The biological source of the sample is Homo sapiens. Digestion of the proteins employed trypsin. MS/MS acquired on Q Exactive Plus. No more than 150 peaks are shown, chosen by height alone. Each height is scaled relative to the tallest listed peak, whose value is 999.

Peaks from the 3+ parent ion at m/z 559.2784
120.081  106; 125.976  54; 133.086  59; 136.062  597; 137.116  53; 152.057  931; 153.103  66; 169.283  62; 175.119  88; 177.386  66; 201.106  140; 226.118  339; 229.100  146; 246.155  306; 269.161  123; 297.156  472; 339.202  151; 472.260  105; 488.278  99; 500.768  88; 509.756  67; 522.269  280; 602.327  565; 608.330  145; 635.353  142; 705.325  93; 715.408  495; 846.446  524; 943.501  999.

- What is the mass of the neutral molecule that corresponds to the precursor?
  Applying (m/z − 1.00728) × 3 yields 1674.813 Da.

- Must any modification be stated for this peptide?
  Reportable modification: yes; phosphorylation on S2.

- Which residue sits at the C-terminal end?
  Arginine, i.e. R.

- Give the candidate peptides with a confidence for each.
  NS[Phospho]LPQIPMLNLEAR (99%)

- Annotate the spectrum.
  943.501 is y8, 602.327 is y5, 846.446 is y7, 715.408 is y6, 297.156 is b3-H3PO4, 226.118 is internal-PQ, 246.155 is y2, 522.269 is b5-H3PO4, 339.202 is internal-LPQ, 229.100 is internal-PM, 635.353 is b6-H3PO4, 201.106 is internal-PM-CO, 472.260 is y8 2+, 488.278 is y4, 175.119 is y1

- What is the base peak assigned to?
  Ion y8 is the peak at m/z 943.501: the last 8 residues (PMLNLEAR), charge 1+.

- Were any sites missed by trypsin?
  None present.

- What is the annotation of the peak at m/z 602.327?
  Peak m/z 602.327 -> y5: the last 5 residues (NLEAR), charge 1+.